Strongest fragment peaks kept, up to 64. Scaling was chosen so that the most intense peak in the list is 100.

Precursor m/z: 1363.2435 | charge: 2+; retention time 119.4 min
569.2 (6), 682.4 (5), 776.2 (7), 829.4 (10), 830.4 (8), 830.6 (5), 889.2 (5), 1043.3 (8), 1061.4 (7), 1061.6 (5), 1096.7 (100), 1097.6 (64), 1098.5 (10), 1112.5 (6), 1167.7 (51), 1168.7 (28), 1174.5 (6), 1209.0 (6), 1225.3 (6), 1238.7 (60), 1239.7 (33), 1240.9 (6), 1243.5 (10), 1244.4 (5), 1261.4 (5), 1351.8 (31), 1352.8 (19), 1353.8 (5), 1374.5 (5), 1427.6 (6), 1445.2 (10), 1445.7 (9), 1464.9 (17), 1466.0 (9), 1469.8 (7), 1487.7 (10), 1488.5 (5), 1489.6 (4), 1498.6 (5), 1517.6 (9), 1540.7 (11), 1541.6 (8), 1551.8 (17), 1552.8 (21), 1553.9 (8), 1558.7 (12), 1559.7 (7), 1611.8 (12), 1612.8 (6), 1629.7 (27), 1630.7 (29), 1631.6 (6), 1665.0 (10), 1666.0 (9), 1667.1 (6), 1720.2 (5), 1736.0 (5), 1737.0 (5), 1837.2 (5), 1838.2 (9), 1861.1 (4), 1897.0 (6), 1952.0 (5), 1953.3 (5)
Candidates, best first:
#1 LPDGEDFDTALSLLAAPAVFLPAILR	high
Mods: none | Molecular formula: C127H201N29O37 | Monoisotopic mass: 2724.4738 Da | Share of listed intensity explained: 79% | Bonds covered: 12 of 25 | Precursor neutral mass: 2724.472 Da | Residues the ladder does not order: L1-F7, P17-V19, L21-R26
Assignments:
682.4,y6
829.4,y7
889.2,b8
1043.3,b10-H2O
1061.4,b10
1096.7,y10
1097.6,y10 isotope
1167.7,y11
1168.7,y11 isotope
1174.5,b11
1238.7,y12
1239.7,y12 isotope
1243.5,b12-H2O
1244.4,b12-H2O isotope
1261.4,b12
1351.8,y13
1352.8,y13 isotope
1374.5,b13
1464.9,y14
1466.0,y14 isotope
1469.8,b14-H2O
1487.7,b14
1488.5,b14 isotope
1540.7,b15-H2O
1541.6,b15-H2O isotope
1551.8,y15
1558.7,b15
1559.7,b15 isotope
1611.8,b16-H2O
1612.8,b16-H2O isotope
1629.7,b16
1630.7,b16 isotope
1665.0,y16
1666.0,y16 isotope
1736.0,y17
1737.0,y17 isotope
1837.2,y18
1897.0,b19
1952.0,y19

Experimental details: Sample origin: Rhizobium cf. leguminosarum. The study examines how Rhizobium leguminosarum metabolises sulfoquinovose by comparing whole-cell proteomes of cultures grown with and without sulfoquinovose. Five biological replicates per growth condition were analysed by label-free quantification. Digested with trypsin. The instrument was LTQ Orbitrap Elite, and the fragmentation method was CID. The fragment scans are low resolution (about ±0.5 m/z).